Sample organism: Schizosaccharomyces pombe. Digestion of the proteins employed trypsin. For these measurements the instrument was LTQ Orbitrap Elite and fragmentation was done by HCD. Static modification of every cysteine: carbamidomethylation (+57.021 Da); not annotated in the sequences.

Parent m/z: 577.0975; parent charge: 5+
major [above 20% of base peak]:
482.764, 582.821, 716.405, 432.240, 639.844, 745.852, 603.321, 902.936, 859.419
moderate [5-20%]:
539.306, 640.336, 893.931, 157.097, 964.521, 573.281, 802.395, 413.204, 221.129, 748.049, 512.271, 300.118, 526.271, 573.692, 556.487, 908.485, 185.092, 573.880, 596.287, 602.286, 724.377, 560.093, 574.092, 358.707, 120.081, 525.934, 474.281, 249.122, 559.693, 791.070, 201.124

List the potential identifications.
SPDIVQAYDHHLGGINSITFLENGKR
ID confidence: firm
Other possibilities: none

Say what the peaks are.
120.081 imm(F), 157.097 a2, 185.092 b2, 201.124 internal-SI, 221.129 internal-TF-CO, 249.122 internal-TF, 300.118 b3, 358.707 y6^2, 413.204 b4, 432.240 y7^2, 474.281 y4, 482.764 y8^2, 512.271 b5, 539.306 y9^2, 559.693 y25^5, 573.281 b16^3, 573.692 precursor-NH3^5, 582.821 y10^2, 602.286 b17^3, 603.321 y5, 639.844 y11^2, 640.336 b6, 716.405 y6, 724.377 y19^3, 745.852 b14^2, 748.049 y20^3, 802.395 b15^2, 859.419 b16^2, 893.931 b17-H2O^2, 902.936 b17^2, 964.521 y8